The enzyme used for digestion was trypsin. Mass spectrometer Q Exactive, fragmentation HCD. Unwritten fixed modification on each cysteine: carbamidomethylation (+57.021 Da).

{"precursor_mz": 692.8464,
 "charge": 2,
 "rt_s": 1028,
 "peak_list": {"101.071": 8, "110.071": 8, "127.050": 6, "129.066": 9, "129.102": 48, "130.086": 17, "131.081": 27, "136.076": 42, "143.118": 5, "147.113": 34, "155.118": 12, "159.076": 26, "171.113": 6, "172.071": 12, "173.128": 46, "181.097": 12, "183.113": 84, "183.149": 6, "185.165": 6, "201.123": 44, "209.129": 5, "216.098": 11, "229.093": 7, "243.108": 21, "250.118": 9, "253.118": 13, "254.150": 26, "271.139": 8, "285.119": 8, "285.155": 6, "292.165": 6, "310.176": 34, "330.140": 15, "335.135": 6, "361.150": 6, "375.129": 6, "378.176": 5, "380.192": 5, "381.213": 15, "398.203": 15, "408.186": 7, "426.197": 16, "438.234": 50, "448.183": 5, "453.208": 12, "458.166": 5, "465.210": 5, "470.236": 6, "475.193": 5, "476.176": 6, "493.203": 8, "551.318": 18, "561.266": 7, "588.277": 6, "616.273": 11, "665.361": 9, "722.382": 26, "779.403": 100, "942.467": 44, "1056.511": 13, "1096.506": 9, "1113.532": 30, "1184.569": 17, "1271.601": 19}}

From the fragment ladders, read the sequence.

Precursor m/z 692.8464, charge 2+, neutral mass 1383.678 Da.

y series, C-terminal residue first, counted from water plus a proton (19.018):
y1 147.113: +128.095 = K
y2 310.176: +163.063 = Y
y3 381.213: +71.037 = A
y4 438.234: +57.021 = G
y5 551.318: +113.084 = L/I
y6 665.361: +114.043 = N
y7 722.382: +57.021 = G
y8 779.403: +57.021 = G
y9 942.467: +163.064 = Y
y10 1056.511: +114.044 = N
y11 1113.532: +57.021 = G
y12 1184.569: +71.037 = A
y13 1271.601: +87.032 = S
Last y -> MH+ (whole peptide): 113.08 = L/I

Matched peptide: ISAGNYGGNLGAYK. Calculated mass: 1383.678 Da. These steps cannot tell L from I.

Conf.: 0.99
Peak annotations: 779.403 (y8), 183.113 (b2-H2O), 438.234 (y4), 129.102 (y1-H2O), 173.128 (a2), 201.123 (b2), 942.467 (y9), 136.076 (imm(Y)), 147.113 (y1), 310.176 (y2), 1113.532 (y11), 131.081 (internal-SA-CO), 722.382 (y7), 159.076 (internal-SA), 254.150 (b3-H2O), 243.108 (internal-AGN), 1271.601 (y13), 551.318 (y5), 130.086 (y1-NH3), 1184.569 (y12), 426.197 (b5-NH3), 330.140 (internal-SAGN), 381.213 (y3), 1056.511 (y10), 172.071 (internal-GN), 216.098 (internal-SAG), 129.066 (internal-AG), 665.361 (y6), 1096.506 (y11-NH3), 101.071 (internal-AG-CO), 229.093 (internal-GGN), 171.113 (internal-LG), 285.155 (internal-GNL), 335.135 (internal-GNY), 588.277 (b6-H2O), 292.165 (y2-H2O), 143.118 (internal-LG-CO)